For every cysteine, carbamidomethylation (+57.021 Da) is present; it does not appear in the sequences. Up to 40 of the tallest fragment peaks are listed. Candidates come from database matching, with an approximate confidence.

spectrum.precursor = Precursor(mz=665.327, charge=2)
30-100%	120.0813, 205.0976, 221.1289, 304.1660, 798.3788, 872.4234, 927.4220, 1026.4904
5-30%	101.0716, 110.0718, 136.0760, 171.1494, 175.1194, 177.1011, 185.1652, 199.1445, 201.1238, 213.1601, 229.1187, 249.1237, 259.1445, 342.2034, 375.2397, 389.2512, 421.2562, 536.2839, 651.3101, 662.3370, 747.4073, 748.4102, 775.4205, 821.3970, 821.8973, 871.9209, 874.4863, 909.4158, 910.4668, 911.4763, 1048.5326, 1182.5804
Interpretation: FGVVEFDDVFR
P(correct): 0.99
Close rivals: none found
Molecular formula: C63H88N14O18 | Theoretical neutral mass: 1328.6401 Da | Intensity explained: 59% | Bond coverage: 9 of 10 | Protein match: Glucose-1-phosphate thymidylyltransferase (rfbA, A0A6L9JIF9) | Position in protein: 143-153 | Organism: Photorhabdus laumondii | Neutral mass: 1328.639 Da | Order not shown by the fragments: V9-F10
Marked peaks: y1 175.1194; y3 421.2562; y4 536.2839; y5 651.3101; y6 798.3788; y7 927.4220; y8 1026.4904; y10 1182.5804; b2 205.0976; b3 304.1660; a2 177.1011; internal VV-CO 171.1494; internal VV 199.1445; internal VE-CO 201.1238; internal VE 229.1187; immonium F 120.0813

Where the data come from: Sample species: Photorhabdus laumondii. Protease for the digest: trypsin. MS used: Q Exactive.